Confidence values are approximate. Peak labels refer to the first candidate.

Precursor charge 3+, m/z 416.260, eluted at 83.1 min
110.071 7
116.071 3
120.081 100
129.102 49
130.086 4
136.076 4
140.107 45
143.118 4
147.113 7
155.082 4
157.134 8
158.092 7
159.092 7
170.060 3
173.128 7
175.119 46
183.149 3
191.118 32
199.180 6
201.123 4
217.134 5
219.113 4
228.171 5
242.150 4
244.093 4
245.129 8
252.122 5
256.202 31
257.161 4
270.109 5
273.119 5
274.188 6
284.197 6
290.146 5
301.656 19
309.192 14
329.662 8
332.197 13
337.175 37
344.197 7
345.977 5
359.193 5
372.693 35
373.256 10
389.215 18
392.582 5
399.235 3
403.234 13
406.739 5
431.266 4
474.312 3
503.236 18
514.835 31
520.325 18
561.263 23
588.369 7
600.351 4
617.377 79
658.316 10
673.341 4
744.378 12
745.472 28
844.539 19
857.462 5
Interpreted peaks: 175.12 -> y1 | 274.19 -> y2 | 373.26 -> y3 | 520.33 -> y4 | 617.38 -> y5 | 309.19 -> y5^2 | 745.47 -> y6 | 844.54 -> y7 | 514.84 -> y8^2 | 588.37 -> y9^2 | 392.58 -> y9^3 | 219.11 -> b2 | 403.23 -> b3 | 158.09 -> y1-NH3 | 257.16 -> y2-NH3 | 600.35 -> y5-NH3 | 191.12 -> a2 | 217.13 -> PF-CO internal | 228.17 -> VK internal | 245.13 -> PF internal | 256.20 -> K[Propionyl]V-CO internal | 284.20 -> K[Propionyl]V internal | 332.20 -> FK[Propionyl] internal | 344.20 -> PFV internal | 431.27 -> FK[Propionyl]V internal | 120.08 -> imm. F
Proposed peptide: AFK[Propionyl]VKPFVVR
Confidence in the match: 90%
Close rivals: -
Modifications: propionylation on K3 | Elemental formula: C62H99N15O12 | Monoisotopic mass: 1245.7598 Da | Bonds covered: 9 of 9 | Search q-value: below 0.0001 | Source protein: Hypoxia up-regulated protein 1 (HYOU1, Q9Y4L1) | Residues: 429-438 | Neutral mass: 1245.758 Da | Residues the ladder does not order: none

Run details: Species listed for the study: Escherichia coli and Homo sapiens. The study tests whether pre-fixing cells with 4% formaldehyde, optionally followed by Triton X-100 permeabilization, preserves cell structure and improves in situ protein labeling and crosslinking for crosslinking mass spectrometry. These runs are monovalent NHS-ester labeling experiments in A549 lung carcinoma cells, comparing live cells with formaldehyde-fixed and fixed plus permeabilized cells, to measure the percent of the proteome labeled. Experimental condition: strain: A549; material: cells; treatment: no fixation; dose: 1 mM labeling reagent; time: 30 min labeling; medium: Ham's F-12K with 10% FBS. Protein cleavage by trypsin. MS instrument: Orbitrap Eclipse | fragmentation: HCD.